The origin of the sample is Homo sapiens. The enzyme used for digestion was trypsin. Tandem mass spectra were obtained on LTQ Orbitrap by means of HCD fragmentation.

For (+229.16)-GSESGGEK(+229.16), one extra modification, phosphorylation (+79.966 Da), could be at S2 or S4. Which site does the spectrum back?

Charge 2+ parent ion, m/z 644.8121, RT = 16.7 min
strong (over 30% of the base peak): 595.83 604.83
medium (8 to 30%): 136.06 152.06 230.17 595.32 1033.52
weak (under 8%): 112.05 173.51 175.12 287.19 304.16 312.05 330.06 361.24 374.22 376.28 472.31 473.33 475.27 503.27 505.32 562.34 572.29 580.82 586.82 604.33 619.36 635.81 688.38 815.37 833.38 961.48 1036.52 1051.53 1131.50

It sits on S4: (+229.16)-GSES(+79.97)GGEK(+229.16). A fit to b2 at 374.22 and b3 at 503.27 is obtained with S4 and not with S2.

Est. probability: 99%
Peak identities:
376.28 → y1
505.32 → y2
562.34 → y3
619.36 → y4
287.19 → b1
374.22 → b2
503.27 → b3
688.38 → y5-H3PO4
572.29 → b4-H3PO4
815.37 → b7-H3PO4
475.27 → a3
595.83 → precursor-H3PO4++
635.81 → precursor-H2O++
230.17 → cleaved tag